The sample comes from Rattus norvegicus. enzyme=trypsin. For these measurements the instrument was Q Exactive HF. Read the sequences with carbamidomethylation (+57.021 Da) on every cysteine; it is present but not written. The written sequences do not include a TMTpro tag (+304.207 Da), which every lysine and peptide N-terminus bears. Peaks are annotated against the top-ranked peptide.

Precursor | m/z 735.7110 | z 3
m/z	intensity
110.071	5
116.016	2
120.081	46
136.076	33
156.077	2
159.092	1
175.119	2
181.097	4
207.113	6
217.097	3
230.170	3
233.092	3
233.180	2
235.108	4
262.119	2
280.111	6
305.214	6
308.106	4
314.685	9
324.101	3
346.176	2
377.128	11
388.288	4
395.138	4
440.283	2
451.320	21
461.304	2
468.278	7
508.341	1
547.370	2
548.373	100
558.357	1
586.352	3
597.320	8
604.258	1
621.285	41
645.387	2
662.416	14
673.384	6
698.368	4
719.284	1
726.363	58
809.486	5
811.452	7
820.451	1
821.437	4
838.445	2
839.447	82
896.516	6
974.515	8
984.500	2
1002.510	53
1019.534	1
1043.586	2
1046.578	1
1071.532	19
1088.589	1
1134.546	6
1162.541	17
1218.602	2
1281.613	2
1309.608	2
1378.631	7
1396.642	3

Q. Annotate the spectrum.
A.
ion	m/z
imm. F	120.08
imm. Y	136.08
internal-FS-CO	207.11
internal-FS-H2O	217.10
internal-FS	235.11
internal-FN	262.12
internal-CF-CO	280.11
cleaved tag	305.21
internal-CF	308.11
internal-YC	324.10
internal-CFS-H2O	377.13
internal-CFS	395.14
a1	440.28
y1	451.32
b1	468.28
y2	548.37
b2	597.32
y3-NH3	645.39
y3	662.42
a3	698.37
b3	726.36
y4	809.49
a4	811.45
b4-H2O	821.44
b4	839.45
y5	896.52
a5	974.52
b5-H2O	984.50
b5	1002.51
y6	1043.59
a6	1134.55
b6	1162.54
a7	1281.61
b7	1309.61
b8-H2O	1378.63
b8	1396.64

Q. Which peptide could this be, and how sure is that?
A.
1. YEELYCFSFNPK | 0.99

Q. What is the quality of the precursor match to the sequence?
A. The m/z calculates to 735.7109, so the error is +0.1 ppm.